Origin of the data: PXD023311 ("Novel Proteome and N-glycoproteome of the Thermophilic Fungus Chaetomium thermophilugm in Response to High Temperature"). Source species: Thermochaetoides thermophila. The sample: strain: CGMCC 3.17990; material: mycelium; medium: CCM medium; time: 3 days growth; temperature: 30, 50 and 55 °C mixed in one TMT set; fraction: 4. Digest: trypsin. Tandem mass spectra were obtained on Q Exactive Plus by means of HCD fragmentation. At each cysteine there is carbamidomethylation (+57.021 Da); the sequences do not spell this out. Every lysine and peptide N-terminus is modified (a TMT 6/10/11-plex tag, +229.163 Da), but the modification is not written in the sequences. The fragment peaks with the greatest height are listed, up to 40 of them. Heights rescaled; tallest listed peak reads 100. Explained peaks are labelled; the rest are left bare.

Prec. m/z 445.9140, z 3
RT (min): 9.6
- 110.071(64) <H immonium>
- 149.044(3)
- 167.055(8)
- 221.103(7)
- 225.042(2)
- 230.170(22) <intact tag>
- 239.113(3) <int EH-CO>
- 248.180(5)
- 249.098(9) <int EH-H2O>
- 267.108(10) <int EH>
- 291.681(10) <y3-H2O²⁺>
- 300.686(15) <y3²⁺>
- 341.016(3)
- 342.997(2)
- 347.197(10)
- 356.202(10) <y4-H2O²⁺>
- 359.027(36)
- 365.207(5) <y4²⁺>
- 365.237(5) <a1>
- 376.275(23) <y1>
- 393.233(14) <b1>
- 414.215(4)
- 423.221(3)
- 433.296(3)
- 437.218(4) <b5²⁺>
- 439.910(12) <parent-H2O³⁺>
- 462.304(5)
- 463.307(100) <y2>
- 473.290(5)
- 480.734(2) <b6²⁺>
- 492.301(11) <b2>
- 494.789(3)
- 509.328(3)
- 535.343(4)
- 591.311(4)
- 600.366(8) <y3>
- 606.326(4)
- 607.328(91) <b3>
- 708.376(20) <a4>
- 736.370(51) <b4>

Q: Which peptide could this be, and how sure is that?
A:
#1 YVDEHSK	99%

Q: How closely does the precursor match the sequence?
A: Calculated m/z 445.9151 implies an error of -2.6 ppm.

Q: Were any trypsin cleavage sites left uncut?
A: The peptide contains none.

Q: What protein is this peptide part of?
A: 40S ribosomal protein S16-like protein (CTHT_0054540, G0SBR7, Chaetomium thermophilum), residues 96 to 102.